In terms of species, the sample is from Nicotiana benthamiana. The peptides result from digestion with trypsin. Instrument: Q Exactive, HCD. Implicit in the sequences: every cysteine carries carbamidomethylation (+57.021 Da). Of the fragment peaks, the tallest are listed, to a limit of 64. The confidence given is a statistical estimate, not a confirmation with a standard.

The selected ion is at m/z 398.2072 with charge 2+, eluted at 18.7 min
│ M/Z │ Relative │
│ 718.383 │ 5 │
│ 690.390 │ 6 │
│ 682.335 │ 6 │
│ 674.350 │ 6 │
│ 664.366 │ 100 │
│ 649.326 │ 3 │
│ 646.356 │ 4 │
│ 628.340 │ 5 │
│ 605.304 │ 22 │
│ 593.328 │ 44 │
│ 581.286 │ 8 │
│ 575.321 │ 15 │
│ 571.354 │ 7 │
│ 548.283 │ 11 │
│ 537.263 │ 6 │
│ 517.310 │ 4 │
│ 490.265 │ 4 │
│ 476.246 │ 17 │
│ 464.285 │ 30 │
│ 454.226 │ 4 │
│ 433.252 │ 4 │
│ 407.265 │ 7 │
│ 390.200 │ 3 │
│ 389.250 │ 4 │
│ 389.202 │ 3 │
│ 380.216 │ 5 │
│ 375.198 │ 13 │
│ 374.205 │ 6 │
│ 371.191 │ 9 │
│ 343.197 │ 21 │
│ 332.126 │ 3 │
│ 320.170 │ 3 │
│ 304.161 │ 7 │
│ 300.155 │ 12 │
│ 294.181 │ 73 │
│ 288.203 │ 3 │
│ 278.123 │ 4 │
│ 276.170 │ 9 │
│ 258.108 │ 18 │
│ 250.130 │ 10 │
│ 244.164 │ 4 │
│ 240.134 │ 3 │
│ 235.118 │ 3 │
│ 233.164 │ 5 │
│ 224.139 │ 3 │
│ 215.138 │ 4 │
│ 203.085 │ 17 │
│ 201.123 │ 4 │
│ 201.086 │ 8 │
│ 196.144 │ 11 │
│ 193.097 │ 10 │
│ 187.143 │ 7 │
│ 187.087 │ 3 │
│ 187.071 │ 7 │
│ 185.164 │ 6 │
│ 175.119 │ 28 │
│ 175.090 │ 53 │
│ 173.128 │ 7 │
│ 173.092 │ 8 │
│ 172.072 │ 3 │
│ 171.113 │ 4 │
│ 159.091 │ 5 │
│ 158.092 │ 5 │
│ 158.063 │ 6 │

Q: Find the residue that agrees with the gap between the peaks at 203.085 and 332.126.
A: The difference is 129.041, which corresponds to glutamate (E), residue mass 129.043.

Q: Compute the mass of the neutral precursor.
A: Applying (m/z − 1.00728) × 2 yields 794.400 Da.

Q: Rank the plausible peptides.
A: MAEGIFK (confidence 0.98)

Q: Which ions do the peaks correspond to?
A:
171.113,GI internal
173.092,AE-CO internal
175.090,a2+
187.071,EG internal
201.086,AE internal
203.085,b2+
258.108,AEG internal
276.170,y2-H2O+
294.181,y2+
300.155,EGI internal
332.126,b3+
371.191,AEGI internal
389.202,precursor-H2O++
407.265,y3+
464.285,y4+
575.321,y5-H2O+
593.328,y5+
646.356,y6-H2O+
664.366,y6+